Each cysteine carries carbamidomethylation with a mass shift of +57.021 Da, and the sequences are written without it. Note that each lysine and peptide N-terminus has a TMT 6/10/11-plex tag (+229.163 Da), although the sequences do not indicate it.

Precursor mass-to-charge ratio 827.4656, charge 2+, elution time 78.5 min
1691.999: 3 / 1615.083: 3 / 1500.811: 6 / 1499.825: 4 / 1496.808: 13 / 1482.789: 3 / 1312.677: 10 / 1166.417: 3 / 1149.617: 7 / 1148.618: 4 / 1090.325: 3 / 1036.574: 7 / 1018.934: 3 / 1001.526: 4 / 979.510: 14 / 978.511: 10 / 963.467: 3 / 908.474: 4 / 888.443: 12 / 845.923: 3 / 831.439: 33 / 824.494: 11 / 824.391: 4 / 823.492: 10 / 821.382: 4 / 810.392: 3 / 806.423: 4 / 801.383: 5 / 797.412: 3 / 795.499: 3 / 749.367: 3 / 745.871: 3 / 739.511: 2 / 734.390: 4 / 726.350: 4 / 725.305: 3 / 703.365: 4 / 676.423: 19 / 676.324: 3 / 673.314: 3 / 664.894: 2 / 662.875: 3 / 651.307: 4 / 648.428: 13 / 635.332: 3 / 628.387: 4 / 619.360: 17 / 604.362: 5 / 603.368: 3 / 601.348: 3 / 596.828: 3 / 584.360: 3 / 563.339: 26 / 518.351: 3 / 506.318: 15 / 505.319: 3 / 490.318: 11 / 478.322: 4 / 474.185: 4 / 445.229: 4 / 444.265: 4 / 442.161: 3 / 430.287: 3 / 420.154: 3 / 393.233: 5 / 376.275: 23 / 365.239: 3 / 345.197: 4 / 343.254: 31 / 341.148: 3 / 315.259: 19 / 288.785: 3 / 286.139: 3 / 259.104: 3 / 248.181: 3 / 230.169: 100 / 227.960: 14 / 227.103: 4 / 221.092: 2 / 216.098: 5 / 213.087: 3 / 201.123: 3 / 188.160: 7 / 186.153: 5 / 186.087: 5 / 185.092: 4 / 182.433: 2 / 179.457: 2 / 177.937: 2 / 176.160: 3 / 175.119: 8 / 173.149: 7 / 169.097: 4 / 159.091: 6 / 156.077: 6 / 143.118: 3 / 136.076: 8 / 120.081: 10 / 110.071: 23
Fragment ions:
120.081  Imm-F
136.076  Imm-Y
230.169  tag ion
315.259  a1
343.254  b1
376.275  y1
478.322  a2
490.318  y2
506.318  b2
563.339  b3
601.348  y3-H2O
619.360  y3
648.428  a4
676.423  b4
734.390  y4
795.499  a5
823.492  b5
831.439  y5
978.511  y6
1148.618  y8
Sequence: LYGIFPDENK (99%)
Molecular formula: C72[13C]8H122N14[15N]2O21
Theoretical neutral mass: 1652.9180 Da
Mass error: -0.8 ppm
Intensity explained: 50%
Cleavages seen: 9 of 9
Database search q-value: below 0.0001
Protein match: Gasp, isoform A (Gasp, Q9VNL0)
Organism: Drosophila melanogaster

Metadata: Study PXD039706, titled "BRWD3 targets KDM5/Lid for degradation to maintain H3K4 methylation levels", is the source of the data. The sample analysed here came from Drosophila melanogaster. Conditions of this sample: material: embryos; time: 18-24 h after egg laying; extract: anti-HA immunoprecipitation; mixed conditions: BRWD3-HA IP and Oregon-R control IP, 3 replicates each. Digestion: trypsin. The instrument was Orbitrap Fusion, and the fragmentation method was HCD.